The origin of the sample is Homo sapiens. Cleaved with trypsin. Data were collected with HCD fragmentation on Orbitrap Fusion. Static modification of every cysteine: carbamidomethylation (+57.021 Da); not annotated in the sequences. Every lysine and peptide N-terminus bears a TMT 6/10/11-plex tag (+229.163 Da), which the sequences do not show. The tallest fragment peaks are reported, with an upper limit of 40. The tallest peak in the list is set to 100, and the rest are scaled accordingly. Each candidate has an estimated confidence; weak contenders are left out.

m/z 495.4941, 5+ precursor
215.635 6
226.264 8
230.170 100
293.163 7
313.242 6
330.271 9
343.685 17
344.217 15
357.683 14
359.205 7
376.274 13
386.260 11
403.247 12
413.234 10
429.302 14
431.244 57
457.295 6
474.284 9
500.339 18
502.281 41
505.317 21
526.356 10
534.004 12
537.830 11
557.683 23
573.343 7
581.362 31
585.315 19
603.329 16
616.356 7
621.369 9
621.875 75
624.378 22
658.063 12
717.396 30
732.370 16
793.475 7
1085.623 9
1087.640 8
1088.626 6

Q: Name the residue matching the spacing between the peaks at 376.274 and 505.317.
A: Here the gap is 129.043, a match for glutamate (E) with its residue mass of 129.043.

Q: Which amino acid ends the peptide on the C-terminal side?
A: Lysine (K).

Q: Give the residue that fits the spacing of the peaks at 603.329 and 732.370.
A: They sit 129.041 apart, and that matches glutamate (E) (residue mass 129.043).

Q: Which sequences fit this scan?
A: NSATEAAKPAKPDEK, 99%

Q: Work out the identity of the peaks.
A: 230.170 = intact tag, 359.205 = y4(2+), 376.274 = y1, 403.247 = a2, 413.234 = b2-H2O, 429.302 = internal AK, 431.244 = b2, 474.284 = a3, 500.339 = internal AAK, 502.281 = b3, 505.317 = y2, 526.356 = internal AKP, 534.004 = y8(3+), 537.830 = y5(2+), 557.683 = y9(3+), 573.343 = y6(2+), 581.362 = y10(3+), 585.315 = b4-H2O, 603.329 = b4, 616.356 = b8(2+), 621.875 = y7(2+), 624.378 = y11(3+), 658.063 = y12(3+), 717.396 = y4, 732.370 = b5

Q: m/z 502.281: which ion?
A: m/z 502.281 = b3; the first 3 residues (NSA), charge 1+.